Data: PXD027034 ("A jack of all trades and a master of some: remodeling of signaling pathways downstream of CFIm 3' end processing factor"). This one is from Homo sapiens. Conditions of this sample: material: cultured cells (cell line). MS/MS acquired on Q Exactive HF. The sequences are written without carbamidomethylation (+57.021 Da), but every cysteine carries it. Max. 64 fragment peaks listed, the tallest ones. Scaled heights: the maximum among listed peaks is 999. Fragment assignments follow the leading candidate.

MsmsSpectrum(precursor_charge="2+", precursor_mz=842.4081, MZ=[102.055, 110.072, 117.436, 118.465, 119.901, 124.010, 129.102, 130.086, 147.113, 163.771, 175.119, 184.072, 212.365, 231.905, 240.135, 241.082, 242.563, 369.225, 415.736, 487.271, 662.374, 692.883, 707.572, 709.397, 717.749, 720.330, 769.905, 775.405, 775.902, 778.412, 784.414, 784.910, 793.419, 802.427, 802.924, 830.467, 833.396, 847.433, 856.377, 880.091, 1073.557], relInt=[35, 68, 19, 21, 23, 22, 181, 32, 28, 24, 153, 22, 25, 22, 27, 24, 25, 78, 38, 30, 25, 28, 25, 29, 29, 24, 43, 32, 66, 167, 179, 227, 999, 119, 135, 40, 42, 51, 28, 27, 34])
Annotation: nothing assigned
Interpretation: none found
Precursor neutral mass: 1682.802 Da